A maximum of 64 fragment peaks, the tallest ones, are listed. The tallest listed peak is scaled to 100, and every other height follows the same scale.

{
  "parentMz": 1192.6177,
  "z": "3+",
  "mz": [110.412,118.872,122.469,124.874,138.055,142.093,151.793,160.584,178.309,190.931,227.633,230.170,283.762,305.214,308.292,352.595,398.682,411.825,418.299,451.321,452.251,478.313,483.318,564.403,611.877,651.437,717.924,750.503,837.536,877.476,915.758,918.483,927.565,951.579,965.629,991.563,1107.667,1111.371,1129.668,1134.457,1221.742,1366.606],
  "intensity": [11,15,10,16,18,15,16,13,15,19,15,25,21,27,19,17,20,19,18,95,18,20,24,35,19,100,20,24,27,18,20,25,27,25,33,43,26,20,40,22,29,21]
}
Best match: [TMTpro]-IK[TMTpro]DQQPDSDM[Oxidation]DPNSSGEGVNSVSIK[TMTpro]
Confidence in the match: 90%
Modifications: a TMTpro tag on the N-terminus, a TMTpro tag on K2, oxidation on M10 and a TMTpro tag on K25; Elemental formula: C131[13C]21H250N34[15N]6O55S; Theoretical neutral mass: 3574.8243 Da; Error: +2.0 ppm; From protein: Transformation/transcription domain-associated protein (Trrap, Q80YV3); Residues: 721-745; Taxon: Mus musculus; Order not shown by the fragments: K2-D3, P6-E17, G18-V19
What each peak is:
305.21,cleaved tag
418.30,b1+
451.32,y1+
483.32,b3++
564.40,y2+
651.44,y3+
750.50,y4+
837.54,y5+
951.58,y6+
965.63,b3+
1107.67,y8+
1221.74,b5+

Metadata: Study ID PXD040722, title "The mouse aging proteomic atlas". Organism of origin: Mus musculus. Recorded for this sample: strain: C57BL/6J; genotype: wild type; mixed in run: ages 6, 15, 24 and 30 months. The protease used was trypsin. MS/MS acquired on Orbitrap Fusion Lumos.